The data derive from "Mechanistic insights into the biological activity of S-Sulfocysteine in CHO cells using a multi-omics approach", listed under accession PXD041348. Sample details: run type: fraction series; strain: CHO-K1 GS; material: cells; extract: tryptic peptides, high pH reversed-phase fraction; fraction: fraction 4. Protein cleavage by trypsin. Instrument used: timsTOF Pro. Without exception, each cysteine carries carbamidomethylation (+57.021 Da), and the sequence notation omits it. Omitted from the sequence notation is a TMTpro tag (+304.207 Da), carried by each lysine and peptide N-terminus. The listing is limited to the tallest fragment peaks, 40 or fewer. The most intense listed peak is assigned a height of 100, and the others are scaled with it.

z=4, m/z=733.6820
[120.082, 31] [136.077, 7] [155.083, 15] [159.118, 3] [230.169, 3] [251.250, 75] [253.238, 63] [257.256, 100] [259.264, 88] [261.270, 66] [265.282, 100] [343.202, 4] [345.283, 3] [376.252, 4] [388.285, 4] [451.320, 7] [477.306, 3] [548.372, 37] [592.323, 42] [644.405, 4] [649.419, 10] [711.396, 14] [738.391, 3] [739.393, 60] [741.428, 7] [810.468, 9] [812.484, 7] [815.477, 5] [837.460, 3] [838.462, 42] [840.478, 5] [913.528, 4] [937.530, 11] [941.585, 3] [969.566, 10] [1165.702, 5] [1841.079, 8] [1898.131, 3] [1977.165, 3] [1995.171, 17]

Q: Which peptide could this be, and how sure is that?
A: ATDFVVPGPGKVEITYTPK, probability 99%

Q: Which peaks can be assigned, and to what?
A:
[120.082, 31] [immonium F] [136.077, 7] [immonium Y] [155.083, 15] [?] [159.118, 3] [?] [230.169, 3] [?] [251.250, 75] [?] [253.238, 63] [?] [257.256, 100] [?] [259.264, 88] [?] [261.270, 66] [?] [265.282, 100] [?] [343.202, 4] [?] [345.283, 3] [?] [376.252, 4] [b1] [388.285, 4] [?] [451.320, 7] [y1] [477.306, 3] [?] [548.372, 37] [y2] [592.323, 42] [b3] [644.405, 4] [GPGK internal] [649.419, 10] [y3] [711.396, 14] [a4] [738.391, 3] [?] [739.393, 60] [b4] [741.428, 7] [?] [810.468, 9] [a5] [812.484, 7] [y4] [815.477, 5] [?] [837.460, 3] [?] [838.462, 42] [b5] [840.478, 5] [?] [913.528, 4] [y5] [937.530, 11] [b6] [941.585, 3] [?] [969.566, 10] [?] [1165.702, 5] [?] [1841.079, 8] [?] [1898.131, 3] [y12] [1977.165, 3] [y13-H2O] [1995.171, 17] [y13]

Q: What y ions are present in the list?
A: y1, y2, y3, y4, y5, y12 and y13.

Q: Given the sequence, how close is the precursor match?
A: The mass error is +1.7 ppm, as the calculated m/z is 733.6807.